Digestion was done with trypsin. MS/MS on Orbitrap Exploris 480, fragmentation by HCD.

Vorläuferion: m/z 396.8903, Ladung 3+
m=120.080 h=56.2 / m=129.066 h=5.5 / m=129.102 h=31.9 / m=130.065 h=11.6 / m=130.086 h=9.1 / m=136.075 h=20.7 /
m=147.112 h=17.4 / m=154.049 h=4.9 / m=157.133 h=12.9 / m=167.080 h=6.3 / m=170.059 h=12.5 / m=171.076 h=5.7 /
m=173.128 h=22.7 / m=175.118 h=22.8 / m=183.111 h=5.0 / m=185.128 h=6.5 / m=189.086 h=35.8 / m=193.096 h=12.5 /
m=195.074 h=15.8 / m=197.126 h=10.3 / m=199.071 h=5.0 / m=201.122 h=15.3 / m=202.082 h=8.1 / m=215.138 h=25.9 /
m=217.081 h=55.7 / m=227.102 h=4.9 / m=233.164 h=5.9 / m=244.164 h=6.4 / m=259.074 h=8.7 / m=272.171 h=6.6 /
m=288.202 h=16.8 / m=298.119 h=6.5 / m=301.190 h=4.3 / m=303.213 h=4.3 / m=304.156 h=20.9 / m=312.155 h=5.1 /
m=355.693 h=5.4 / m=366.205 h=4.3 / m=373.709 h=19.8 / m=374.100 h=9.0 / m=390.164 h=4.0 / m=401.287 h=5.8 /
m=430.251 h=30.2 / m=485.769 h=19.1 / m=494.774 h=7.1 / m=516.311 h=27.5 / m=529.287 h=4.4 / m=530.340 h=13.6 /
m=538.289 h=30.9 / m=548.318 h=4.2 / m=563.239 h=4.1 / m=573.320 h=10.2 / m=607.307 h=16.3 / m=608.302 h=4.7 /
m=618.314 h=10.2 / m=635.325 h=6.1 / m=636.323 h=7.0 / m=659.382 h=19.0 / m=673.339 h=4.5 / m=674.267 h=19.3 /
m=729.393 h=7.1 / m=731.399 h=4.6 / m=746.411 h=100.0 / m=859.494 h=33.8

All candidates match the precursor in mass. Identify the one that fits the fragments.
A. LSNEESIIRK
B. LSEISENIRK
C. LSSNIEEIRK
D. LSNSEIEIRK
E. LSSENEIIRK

Option B, LSEISENIRK.

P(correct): 99%
Explained peaks: y_6 at 746.411, y_7 at 859.494, y_1-H2O at 129.102, y_9²⁺ at 538.289, y_7²⁺ at 430.251, a_2 at 173.128, y_6²⁺ at 373.709, y_8-H2O²⁺ at 485.769, y_5 at 659.382, y_1 at 147.112, b_2 at 201.122, y_4 at 530.340, y_1-NH3 at 130.086, y_6-NH3 at 729.393, y_8²⁺ at 494.774, b_3-H2O at 312.155, b_2-H2O at 183.111, y_9-H2O²⁺ at 529.287, y_2 at 303.213